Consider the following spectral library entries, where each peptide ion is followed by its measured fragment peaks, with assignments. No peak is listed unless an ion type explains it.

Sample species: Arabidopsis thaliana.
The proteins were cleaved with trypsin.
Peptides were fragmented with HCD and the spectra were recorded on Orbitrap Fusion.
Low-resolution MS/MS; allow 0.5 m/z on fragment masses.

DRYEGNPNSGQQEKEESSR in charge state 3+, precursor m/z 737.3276
1218.45  0.425 (b11)
1177.41  0.379 (y10)
1018.76  0.677 (b18^2)
918.27  0.260 (a8)
867.34  0.989 (b15^2)
864.20  0.421 (y7)
699.20  0.971 (y18^3)
632.93  0.602 (y11^2)
607.34  1.000 (y5)
589.39  0.292 (y10^2)
564.14  0.352 (b4)
560.77  0.417 (y9^2)
551.74  0.301 (y9-18^2)
497.20  0.245 (y8^2)
478.22  0.561 (y4)
349.18  0.400 (y3)
Est. probability: 99%

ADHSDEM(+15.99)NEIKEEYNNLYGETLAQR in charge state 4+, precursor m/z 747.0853
1159.52  0.083 (b10 13C)
1158.48  0.161 (b10)
1045.33  0.106 (b9)
968.68  0.489 (b16^2)
938.45  0.415 (y8 13C)
937.49  1.000 (y8)
911.41  0.153 (b15^2)
854.63  0.159 (b14^2)
802.30  0.083 (b7)
775.32  0.363 (y7 13C)
774.39  0.776 (y7)
772.99  0.082 (b13^2)
717.42  0.097 (y6)
646.27  0.177 (b16^3)
589.29  0.094 (y5 13C)
588.40  0.248 (y5)
487.38  0.117 (y4)
374.23  0.146 (y3)
Est. probability: 99%

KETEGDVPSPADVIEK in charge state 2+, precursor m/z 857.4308
1326.56  0.061 (b13 13C)
1325.66  0.159 (b13)
1226.48  0.334 (b12 or y12)
1055.62  0.078 (y10 13C)
1054.64  0.251 (y10)
956.42  0.340 (y9 13C)
955.50  1.000 (y9)
943.48  0.147 (b9)
848.73  0.251 (prec-18^2)
772.52  0.109 (y7 13C)
771.46  0.260 (y7)
760.44  0.157 (b7 13C)
759.42  0.508 (b7)
741.29  0.126 (b7-18)
731.35  0.162 (a7)
663.34  0.070 (b13^2)
661.30  0.073 (b6 13C)
660.29  0.242 (b6)
642.36  0.081 (b6-18)
613.85  0.122 (y12^2 or b12^2)
603.29  0.089 (y5)
488.24  0.238 (b4 or y4)
389.37  0.119 (y3)
359.14  0.074 (b3)
276.20  0.192 (y2)
258.13  0.282 (b2)
240.15  0.194 (b2-18)
Est. probability: 99%

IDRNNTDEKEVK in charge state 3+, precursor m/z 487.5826
958.29  0.215 (b8)
747.50  0.370 (y6)
674.71  1.000 (y11^2)
648.98  0.195 (b11-18^2)
613.53  0.275 (b5)
503.50  0.230 (y4)
499.17  0.257 (b4)
357.24  0.277 (a3 or y3-18)
246.15  0.300 (y2)
Est. probability: 99%